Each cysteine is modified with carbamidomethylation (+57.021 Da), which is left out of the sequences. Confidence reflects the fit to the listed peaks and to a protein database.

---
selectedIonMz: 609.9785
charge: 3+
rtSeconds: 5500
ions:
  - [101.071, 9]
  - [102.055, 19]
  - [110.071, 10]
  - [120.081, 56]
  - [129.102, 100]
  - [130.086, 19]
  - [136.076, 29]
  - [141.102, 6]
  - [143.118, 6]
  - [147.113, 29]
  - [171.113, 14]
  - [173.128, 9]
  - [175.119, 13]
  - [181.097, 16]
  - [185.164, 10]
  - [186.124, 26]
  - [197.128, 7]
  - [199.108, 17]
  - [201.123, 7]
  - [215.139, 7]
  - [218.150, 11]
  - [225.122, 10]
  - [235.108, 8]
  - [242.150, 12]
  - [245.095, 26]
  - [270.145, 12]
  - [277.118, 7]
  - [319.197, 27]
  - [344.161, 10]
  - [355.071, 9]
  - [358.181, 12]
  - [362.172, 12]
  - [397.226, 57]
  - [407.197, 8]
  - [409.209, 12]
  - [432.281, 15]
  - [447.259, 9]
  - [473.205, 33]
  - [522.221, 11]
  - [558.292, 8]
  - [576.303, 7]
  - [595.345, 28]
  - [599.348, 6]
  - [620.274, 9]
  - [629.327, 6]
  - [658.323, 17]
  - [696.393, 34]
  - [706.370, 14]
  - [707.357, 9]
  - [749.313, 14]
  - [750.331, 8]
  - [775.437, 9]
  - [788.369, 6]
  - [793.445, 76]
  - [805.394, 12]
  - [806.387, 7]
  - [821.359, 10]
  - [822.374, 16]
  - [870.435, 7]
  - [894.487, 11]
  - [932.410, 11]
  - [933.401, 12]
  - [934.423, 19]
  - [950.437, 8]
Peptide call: GKPM[+15.9949]LDFETPTYITAK
Chance of being right: 0.99
Theoretical neutral mass: 1826.9124 Da | Explained intensity: 73% | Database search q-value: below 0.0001 | Residues whose order the peaks leave open: G1-K2, P3-D6
Fragment matches: 129.102 -> y1-H2O | 793.445 -> y7 | 397.226 -> y7^2 | 120.081 -> Imm-F | 696.393 -> y6 | 473.205 -> internal PM[+15.9949]LD | 136.076 -> Imm-Y | 147.113 -> y1 | 595.345 -> y5 | 319.197 -> y3 | 186.124 -> b2 | 245.095 -> internal PM[+15.9949] | 102.055 -> Imm-E | 130.086 -> y1-NH3 | 658.323 -> b6 | 199.108 -> internal TP | 181.097 -> internal TP-H2O | 432.281 -> y4 | 171.113 -> internal TP-CO | 749.313 -> internal PM[+15.9949]LDFE | 358.181 -> internal PM[+15.9949]L | 805.394 -> b7 | 362.172 -> internal PTY | 218.150 -> y2 | 894.487 -> y8 | 344.161 -> internal PTY-H2O | 620.274 -> internal PM[+15.9949]LDF | 775.437 -> y7-H2O | 201.123 -> y2-NH3 | 870.435 -> b8-CH4SO | 576.303 -> internal PTYIT | 197.128 -> internal IT-H2O | 277.118 -> internal FE | 215.139 -> internal IT | 788.369 -> b7-NH3

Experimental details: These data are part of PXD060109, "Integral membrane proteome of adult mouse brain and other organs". The sample was sourced from Mus musculus. The sample: genotype: wild type; material: skeletal muscle; extract: integral membrane fraction (carbonate-extracted); time: adult. Cleaved with trypsin.